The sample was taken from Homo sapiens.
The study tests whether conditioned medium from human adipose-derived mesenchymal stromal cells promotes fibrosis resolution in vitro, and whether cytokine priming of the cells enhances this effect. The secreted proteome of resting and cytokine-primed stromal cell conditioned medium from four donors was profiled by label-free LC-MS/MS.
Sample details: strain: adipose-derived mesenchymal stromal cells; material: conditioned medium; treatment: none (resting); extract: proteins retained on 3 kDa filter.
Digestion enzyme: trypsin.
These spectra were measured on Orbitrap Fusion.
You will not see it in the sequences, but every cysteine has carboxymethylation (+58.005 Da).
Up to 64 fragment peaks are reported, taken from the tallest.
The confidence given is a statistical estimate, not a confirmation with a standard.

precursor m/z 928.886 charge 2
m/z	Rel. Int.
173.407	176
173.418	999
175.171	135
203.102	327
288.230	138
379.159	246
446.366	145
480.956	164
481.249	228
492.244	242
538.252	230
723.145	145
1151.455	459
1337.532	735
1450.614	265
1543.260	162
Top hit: SDGFLWCSTTYN[+0.9840]FEK
Est. probability: 0.85
Modified residues: deamidation on N12; Matched intensity: 35%; Bonds covered: 4 of 14; From protein: 72 kDa type IV collagenase (MMP2, P08253); Protein positions: 253-267; Taxon: Homo sapiens; Neutral mass: 1855.757 Da; Order not fixed by the main ion series: S1-F4, C7-Y11, N12-K15
Matched peaks:
  538.252 y4
  1151.455 y9
  1337.532 y10
  1450.614 y11